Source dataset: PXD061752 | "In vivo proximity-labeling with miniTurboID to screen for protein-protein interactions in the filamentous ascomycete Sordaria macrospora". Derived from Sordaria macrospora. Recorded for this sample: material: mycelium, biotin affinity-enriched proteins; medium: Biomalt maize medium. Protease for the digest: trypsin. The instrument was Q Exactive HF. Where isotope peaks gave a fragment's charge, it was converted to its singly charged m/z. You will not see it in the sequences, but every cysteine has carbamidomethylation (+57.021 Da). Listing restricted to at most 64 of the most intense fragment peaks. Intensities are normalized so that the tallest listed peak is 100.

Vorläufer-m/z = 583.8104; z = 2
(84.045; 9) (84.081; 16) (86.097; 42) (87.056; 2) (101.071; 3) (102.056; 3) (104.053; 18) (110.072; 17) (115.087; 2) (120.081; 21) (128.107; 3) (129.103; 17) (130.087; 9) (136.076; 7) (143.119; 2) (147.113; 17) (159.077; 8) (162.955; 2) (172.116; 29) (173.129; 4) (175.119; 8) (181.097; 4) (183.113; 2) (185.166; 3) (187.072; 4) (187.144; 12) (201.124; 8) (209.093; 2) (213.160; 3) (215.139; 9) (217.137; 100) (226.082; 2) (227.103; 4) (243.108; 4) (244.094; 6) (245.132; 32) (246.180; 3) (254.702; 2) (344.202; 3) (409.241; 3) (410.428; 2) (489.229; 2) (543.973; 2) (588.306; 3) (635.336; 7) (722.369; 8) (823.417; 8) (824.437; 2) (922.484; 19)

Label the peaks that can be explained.
147.113 is y1 +K; 246.180 is y2 +V; 409.241 is y3 +Y; 635.336 is y5 +PE; 722.369 is y6 +S; 823.417 is y7 +T; 922.484 is y8 +V; 245.132 is b2 +MI; 344.202 is b3 +V; 129.103 is y1-H2O; 130.087 is y1-NH3; 217.137 is a2; 173.129 is VT-CO internal; 183.113 is VT-H2O internal; 185.166 is IV-CO internal; 201.124 is VT internal; 209.093 is PE-H2O internal; 213.160 is IV internal; 227.103 is PE internal; 489.229 is PEYV internal; 84.045 is imm. E-H2O; 84.081 is imm. K-NH3; 86.097 is imm. L/I; 102.056 is imm. E; 104.053 is imm. M; 136.076 is imm. Y

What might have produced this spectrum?
MIVTSPEYVK (0.99)

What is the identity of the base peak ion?
The peak at m/z 217.137 is assigned to a2, which represents the first 2 residues (MI), charge 1+, minus CO.